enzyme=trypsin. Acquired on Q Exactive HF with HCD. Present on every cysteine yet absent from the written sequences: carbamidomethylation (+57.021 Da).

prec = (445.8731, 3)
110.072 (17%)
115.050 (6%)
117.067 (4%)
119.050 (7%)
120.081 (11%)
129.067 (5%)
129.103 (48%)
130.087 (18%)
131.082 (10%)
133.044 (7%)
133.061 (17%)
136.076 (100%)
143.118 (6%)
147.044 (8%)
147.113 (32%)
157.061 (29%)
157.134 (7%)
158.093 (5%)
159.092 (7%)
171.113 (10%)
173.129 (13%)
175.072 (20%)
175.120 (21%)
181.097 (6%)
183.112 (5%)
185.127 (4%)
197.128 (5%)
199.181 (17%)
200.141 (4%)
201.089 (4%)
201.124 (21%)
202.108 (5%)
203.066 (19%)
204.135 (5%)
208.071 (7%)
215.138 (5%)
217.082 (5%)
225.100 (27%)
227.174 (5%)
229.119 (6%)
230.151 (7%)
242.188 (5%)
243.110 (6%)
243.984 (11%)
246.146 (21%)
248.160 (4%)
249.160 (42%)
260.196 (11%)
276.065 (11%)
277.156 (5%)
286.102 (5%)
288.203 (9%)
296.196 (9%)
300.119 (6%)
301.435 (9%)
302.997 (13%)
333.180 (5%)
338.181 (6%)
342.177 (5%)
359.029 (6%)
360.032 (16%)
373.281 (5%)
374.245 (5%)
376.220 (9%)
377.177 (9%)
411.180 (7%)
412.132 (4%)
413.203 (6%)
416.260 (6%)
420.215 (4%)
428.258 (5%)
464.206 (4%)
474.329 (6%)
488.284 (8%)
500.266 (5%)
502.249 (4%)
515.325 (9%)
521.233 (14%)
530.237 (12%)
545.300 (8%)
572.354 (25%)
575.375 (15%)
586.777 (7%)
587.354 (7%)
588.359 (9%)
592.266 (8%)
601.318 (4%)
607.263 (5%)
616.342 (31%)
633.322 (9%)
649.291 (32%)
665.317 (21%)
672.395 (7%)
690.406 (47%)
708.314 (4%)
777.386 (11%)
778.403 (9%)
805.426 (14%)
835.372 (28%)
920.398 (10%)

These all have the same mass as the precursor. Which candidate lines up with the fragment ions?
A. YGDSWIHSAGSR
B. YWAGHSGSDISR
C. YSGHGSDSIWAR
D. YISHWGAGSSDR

It's D: YISHWGAGSSDR.

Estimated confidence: firm, 99%
Fragment matches:
  110.072 immonium H
  136.076 immonium Y
  158.093 y1-NH3
  159.092 immonium W
  175.120 y1
  249.160 a2
  277.156 b2
  338.181 internal ISH
  377.177 y3
  411.180 internal SHW
  464.206 y4
  521.233 y5
  530.237 y10++
  586.777 y11++
  592.266 y6
  649.291 y7
  835.372 y8